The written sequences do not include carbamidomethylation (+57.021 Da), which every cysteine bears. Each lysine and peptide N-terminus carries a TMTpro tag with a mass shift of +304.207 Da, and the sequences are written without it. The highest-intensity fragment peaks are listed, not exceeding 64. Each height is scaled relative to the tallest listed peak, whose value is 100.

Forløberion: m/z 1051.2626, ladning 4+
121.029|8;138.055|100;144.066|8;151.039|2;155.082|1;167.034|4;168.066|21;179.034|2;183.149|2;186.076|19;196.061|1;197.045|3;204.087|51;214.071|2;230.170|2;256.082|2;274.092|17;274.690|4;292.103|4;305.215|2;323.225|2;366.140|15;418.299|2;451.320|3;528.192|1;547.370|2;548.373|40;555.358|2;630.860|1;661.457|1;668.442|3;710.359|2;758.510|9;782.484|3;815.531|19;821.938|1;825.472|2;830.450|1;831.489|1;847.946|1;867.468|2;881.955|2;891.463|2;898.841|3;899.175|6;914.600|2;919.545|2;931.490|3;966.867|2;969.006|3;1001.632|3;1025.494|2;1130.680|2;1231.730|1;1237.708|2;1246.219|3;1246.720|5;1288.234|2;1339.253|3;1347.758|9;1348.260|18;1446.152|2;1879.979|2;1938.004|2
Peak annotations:
ion	m/z
y1 +K	451.320
y2 +P	548.373
y2++	274.690
y3 +L	661.457
y4 +P	758.510
y5 +G	815.531
y6 +V	914.600
y7 +S	1001.632
y8 +E	1130.680
y9 +T	1231.730
b1 +L	418.299
b2 +H	555.358
b3 +I	668.442
b4 +N	782.484
b5 +H	919.545
b8++ +NNL	630.860
b13++	867.468
b12-NH3++	830.450
HexNAc fragment oxonium	138.055
HexNAc fragment oxonium	144.066
HexNAc-2H2O oxonium	168.066
HexNAc-H2O oxonium	186.076
HexNAc oxonium	204.087
NeuAc-H2O oxonium	274.092
NeuAc oxonium	292.103
HexHexNAc oxonium	366.140
Hex2HexNAc oxonium	528.192
Y1+++	898.841
Y0++	1246.219
Y1++	1347.758
internal-GP	155.082
whole tag	305.215
Y1+++ isotope	899.175
Y0++ isotope	1246.720
Y1++ isotope	1348.260
Ranked matches: {"LHINHNN[Glycan:HexNAc3Hex5NeuAc1]LTESVGPLPK": "fairly high"}
PTMs: an N-glycan of composition HexNAc3Hex5NeuAc1 on N7
Elemental formula: C164[13C]14H291N31[15N]4O79
Monoisotopic mass: 4201.0180 Da
Error: +0.8 ppm
Intensity explained: 86%
Cleavages seen: 14 of 16
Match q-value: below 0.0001
Protein match: Lumican (LUM, P51884)
Observed mass: 4201.021 Da
Stretches of unproven order: N6-L8

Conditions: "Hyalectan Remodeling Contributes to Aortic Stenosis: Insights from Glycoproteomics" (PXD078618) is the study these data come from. The analysed material came from Homo sapiens. Sample details: material: aortic valve leaflet; extract: guanidine HCl extract, glycopeptide enriched (HILIC-Z); multiplexed groups: control valve, noncalcified and calcified regions of diseased valve, pooled reference. Proteins were digested with trypsin. Fragmentation: HCD; instrument: Orbitrap Ascend.